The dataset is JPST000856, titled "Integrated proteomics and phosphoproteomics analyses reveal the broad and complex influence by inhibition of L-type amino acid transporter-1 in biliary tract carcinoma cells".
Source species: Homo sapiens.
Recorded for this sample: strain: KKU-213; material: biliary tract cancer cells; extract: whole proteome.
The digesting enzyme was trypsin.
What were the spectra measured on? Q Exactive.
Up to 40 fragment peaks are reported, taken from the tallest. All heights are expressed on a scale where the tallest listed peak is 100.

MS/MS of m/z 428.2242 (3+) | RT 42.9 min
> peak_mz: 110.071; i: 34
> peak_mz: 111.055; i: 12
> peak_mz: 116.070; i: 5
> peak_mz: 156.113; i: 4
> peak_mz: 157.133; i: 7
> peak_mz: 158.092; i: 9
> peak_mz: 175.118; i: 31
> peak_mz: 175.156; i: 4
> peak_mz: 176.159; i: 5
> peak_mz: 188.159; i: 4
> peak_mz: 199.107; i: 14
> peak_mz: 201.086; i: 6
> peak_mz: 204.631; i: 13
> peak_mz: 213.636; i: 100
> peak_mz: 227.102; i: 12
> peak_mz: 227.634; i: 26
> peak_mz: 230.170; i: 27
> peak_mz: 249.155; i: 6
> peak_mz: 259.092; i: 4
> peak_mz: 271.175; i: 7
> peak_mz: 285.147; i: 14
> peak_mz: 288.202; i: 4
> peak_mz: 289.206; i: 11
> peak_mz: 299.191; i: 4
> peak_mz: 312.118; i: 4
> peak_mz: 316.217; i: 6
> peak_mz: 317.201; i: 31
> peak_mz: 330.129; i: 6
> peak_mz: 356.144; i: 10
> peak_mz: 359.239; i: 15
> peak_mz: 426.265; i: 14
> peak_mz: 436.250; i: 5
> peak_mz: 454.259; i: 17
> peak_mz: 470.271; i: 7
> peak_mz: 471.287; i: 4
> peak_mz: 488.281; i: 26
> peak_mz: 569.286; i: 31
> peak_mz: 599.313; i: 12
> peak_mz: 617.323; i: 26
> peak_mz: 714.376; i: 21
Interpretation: (+229.16)-SHDPEEAIR (99%)
PTMs: a TMT 6/10/11-plex tag on the N-terminus; Chemical formula: C51[13C]4H88N15[15N]O19; Explained intensity: 71%; Measured neutral mass: 1281.651 Da; Order taken from the database: none
Assignments:
175.118	y(1)
288.202	y(2)
359.239	y(3)
488.281	y(4)
617.323	y(5)
714.376	y(6)
317.201	b(1)
454.259	b(2)
227.634	b(2)²⁺
569.286	b(3)
285.147	b(3)²⁺
158.092	y(1)-NH3
271.175	y(2)-NH3
470.271	y(4)-H2O
599.313	y(5)-H2O
436.250	b(2)-H2O
289.206	a(1)
426.265	a(2)
199.107	int. PE-CO
201.086	int. EA
227.102	int. PE
259.092	int. EE
312.118	int. EEA-H2O
330.129	int. EEA
356.144	int. PEE
110.071	immonium H
230.170	cleaved tag